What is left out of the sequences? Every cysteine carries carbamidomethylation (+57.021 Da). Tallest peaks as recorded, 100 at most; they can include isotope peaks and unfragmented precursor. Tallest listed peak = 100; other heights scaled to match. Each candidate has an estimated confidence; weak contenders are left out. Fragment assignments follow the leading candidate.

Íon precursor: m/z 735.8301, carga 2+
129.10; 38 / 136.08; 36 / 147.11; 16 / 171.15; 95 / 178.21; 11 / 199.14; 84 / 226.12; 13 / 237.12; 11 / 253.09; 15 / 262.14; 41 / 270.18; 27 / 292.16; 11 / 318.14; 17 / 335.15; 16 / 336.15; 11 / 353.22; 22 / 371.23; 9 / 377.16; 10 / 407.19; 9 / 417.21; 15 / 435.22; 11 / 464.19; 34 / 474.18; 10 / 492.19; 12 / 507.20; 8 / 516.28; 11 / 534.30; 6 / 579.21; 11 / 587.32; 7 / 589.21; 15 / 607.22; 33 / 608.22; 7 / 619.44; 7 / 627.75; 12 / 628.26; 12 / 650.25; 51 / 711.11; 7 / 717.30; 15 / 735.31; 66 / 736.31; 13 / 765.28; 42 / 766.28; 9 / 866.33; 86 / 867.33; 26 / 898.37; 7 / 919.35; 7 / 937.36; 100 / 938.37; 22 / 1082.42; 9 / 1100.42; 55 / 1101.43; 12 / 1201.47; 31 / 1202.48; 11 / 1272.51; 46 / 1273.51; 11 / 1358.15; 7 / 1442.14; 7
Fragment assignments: 937.36 -> y8 | 171.15 -> a2 | 866.33 -> y7 | 199.14 -> b2 | 1100.42 -> y9 | 650.25 -> y5 | 1272.51 -> y11 | 765.28 -> y6 | 136.08 -> imm Y | 464.19 -> y3 | 1201.47 -> y10 | 270.18 -> b3 | 867.33 -> y7 M+1 | 938.37 -> y8 M+1 | 353.22 -> b4-H2O | 318.14 -> int ATY-H2O | 335.15 -> y2 | 628.26 -> y11-H2O++ M+1 | 627.75 -> y11-H2O++ | 1101.43 -> y9 M+1 | 579.21 -> y4 | 336.15 -> int ATY | 435.22 -> int VATY | 516.28 -> b5-H2O | 1202.48 -> y10 M+1 | 1273.51 -> y11 M+1 | 371.23 -> b4 | 407.19 -> int ATYA | 1082.42 -> y9-H2O | 766.28 -> y6 M+1 | 587.32 -> b6-H2O | 919.35 -> y8-H2O
ID: VVATYATDADECR
Reliability: high, 99%
Modifications: only the fixed ones
Chemical formula: C60H95N17O24S
Theoretical neutral mass: 1469.6457 Da
Error: -0.0 ppm
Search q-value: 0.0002
Source protein: Uncharacterized protein (MSMEI_5730, I7GFU6)
Taxon: Mycolicibacterium smegmatis

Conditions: The sample was sourced from Mycolicibacterium smegmatis. The sample: material: cells; genotype: CarD-FLAG; treatment: anhydrotetracycline induction; dose: 1 ng/mL anhydrotetracycline; time: stationary phase (24 h); medium: Middlebrook 7H9 with 0.2% glycerol and 0.05% Tween 80; extract: anti-FLAG immunoprecipitation eluate. Protease: trypsin. Data were collected with HCD fragmentation on Orbitrap Fusion Lumos.